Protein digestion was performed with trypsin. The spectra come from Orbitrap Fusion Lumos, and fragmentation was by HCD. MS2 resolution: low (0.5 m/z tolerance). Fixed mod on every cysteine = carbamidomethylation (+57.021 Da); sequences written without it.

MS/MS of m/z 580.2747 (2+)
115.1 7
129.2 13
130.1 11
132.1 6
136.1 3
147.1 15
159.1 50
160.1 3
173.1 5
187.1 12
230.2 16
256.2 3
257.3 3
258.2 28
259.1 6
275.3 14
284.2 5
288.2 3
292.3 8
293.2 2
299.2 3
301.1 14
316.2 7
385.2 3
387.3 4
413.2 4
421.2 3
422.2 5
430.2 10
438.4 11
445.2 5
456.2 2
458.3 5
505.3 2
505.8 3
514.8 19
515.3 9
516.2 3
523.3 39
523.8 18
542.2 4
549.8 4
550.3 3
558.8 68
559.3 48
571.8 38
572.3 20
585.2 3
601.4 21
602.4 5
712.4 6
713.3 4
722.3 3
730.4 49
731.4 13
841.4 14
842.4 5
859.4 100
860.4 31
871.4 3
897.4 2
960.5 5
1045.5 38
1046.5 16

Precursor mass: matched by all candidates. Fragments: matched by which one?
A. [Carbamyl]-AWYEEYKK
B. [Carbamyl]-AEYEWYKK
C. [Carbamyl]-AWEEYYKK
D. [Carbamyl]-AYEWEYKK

C: [Carbamyl]-AWEEYYKK.

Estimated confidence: 85%
Assignments: b1 at 115.1, y1-H2O at 129.2, Y immonium at 136.1, y1 at 147.1, W immonium at 159.1, y2-NH3 at 258.2, y2 at 275.3, b2-NH3 at 284.2, b2 at 301.1, b3-NH3 at 413.2, b3 at 430.2, y3 at 438.4, y7++ at 523.3, b4 at 559.3, y4 at 601.4, y4 isotope at 602.4, y5-H2O at 712.4, b5 at 722.3, y5 at 730.4, y5 isotope at 731.4, y6-H2O at 841.4, y6 at 859.4, y6 isotope at 860.4, y7 at 1045.5, y7 isotope at 1046.5